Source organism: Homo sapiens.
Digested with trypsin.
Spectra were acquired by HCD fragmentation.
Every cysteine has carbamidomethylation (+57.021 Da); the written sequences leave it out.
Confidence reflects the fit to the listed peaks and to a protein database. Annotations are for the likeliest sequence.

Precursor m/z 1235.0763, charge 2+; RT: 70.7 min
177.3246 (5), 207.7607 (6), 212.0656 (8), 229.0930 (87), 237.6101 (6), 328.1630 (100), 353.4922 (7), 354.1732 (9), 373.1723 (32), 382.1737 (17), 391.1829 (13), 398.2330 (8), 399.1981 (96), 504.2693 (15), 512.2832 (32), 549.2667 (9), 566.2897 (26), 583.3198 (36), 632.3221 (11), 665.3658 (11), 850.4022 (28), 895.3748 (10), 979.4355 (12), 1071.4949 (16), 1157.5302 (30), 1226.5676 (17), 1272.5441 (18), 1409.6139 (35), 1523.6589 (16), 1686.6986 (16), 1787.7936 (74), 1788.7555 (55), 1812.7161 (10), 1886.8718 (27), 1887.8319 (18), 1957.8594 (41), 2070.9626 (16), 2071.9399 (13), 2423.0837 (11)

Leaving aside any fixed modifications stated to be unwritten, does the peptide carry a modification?
Negative.

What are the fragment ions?
391.18 y3 +EDK
504.27 y4 +I
632.32 y5 +Q
850.40 y7 +SM
1157.53 y10 +GSY
1272.54 y11 +D
1409.61 y12 +H
1523.66 y13 +N
1686.70 y14 +Y
1957.86 y17 +AVT
979.44 y17^2+
2070.96 y18 +I
1071.49 y19^2+ +A
229.09 b2 +NN
328.16 b3 +V
399.20 b4 +A
512.28 b5 +I
583.32 b6 +A
373.17 y3-18
212.07 b2-17
382.17 b4-17
566.29 b6-17
665.37 b7-17
1226.57 precursor-17^2+

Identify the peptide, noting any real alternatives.
NNVAIAVTYNHDGSYSMQIEDK, confident

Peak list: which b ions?
b2, b3, b4, b5 and b6.